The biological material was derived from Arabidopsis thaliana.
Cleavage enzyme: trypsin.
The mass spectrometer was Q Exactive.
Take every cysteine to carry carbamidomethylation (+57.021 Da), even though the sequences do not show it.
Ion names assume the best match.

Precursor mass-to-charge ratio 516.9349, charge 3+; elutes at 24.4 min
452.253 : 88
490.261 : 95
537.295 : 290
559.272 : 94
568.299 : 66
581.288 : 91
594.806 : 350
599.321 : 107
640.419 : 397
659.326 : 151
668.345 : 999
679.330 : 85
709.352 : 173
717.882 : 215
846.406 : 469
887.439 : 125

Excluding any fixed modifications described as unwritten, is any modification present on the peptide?
Nope.

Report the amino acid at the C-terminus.
That is lysine (K).

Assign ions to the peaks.
- 452.253: y4
- 581.288: y5 +E
- 709.352: y6 +Q
- 846.406: y7 +H
- 537.295: y9 2+ +KV
- 594.806: y10 2+ +D
- 668.345: y11 2+ +F
- 717.882: y12 2+ +V
- 659.326: y11-H2O 2+

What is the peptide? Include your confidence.
1) NVFDKVHQETFGK: 0.99

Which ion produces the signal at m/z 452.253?
m/z 452.253 is labelled y4, which refers to the last 4 residues (TFGK), charge 1+.

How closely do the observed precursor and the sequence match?
The error is +6.2 ppm relative to the theoretical m/z of 516.9317.

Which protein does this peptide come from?
Spliceosome-associated protein 130 A (SAP130A, P0DKL4), residues 96 to 108 (other genes whose proteins hold it: 2).